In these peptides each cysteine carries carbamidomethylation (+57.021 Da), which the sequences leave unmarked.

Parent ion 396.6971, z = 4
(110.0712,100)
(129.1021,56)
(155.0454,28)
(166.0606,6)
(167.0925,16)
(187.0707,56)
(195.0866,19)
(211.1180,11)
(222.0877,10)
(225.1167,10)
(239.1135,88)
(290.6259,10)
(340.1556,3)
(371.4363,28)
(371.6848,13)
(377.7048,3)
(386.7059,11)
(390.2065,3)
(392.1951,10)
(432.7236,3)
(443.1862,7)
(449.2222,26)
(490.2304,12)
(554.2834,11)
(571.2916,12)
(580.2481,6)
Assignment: THTHKDGKVHTHEG
P(correct): 0.99
Lower-ranked matches: none
Molecular formula: C66H102N24O22
Precursor mass error: -0.5 ppm
Bond coverage: 8 of 13
Protein: Metal-binding protein (PP_5378, Q88C05)
Organism: Pseudomonas putida
Order not shown by the fragments: G7-V9, T11-G14
Assignments: 443.19 [y4], 580.25 [y5], 290.63 [y5^2], 432.72 [y8^2], 490.23 [y9^2], 554.28 [y10^2], 449.22 [y12^3], 371.44 [y13^4], 239.11 [b2], 340.16 [b3], 571.29 [b10^2], 187.07 [y2-H2O], 211.12 [a2], 392.20 [prec-H2O^4], 110.07 [imm. H], 371.68 [y13^4 M+1]

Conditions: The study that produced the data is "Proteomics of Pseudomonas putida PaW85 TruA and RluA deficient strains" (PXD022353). Sample organism: Pseudomonas putida KT2440. Conditions of this sample: strain: PaW85 (KT2440 isogenic); material: whole cells; genotype: rluA deletion; medium: M9 glucose + casamino acids; time: mid-log phase. Proteolysis: trypsin. The data come from LTQ Orbitrap XL.